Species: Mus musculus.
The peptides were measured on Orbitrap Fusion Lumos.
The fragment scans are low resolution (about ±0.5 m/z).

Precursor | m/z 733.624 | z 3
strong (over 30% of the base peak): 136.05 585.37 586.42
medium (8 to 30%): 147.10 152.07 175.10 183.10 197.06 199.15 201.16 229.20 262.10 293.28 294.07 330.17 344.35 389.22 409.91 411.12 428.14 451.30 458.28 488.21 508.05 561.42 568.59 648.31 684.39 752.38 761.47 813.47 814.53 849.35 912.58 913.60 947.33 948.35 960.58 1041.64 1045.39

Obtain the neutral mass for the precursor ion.
2197.850 Da; that is (m/z − 1.00728) times 3.

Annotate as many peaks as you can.
175.10: y1; 389.22: y3; 488.21: y4; 585.37: y5; 293.28: y5++; 684.39: y6; 813.47: y7; 912.58: y8; 1041.64: y9; 947.33: b8-H3PO4; 586.42: y5 isotope; 948.35: b8-H3PO4 isotope

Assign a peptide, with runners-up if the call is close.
{"AVDS[Phospho]S[Phospho]S[Phospho]EEIEVEVPVVDR": "very high, 99%"}

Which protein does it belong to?
Soluble lamin-associated protein of 75 kDa (Fam169a, Q5XG69), residues 627 to 644.

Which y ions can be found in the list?
y1, y3, y4, y5, y6, y7, y8 and y9.

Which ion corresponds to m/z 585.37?
Assignment for m/z 585.37: y5, i.e. the last 5 residues (PVVDR), charge 1+.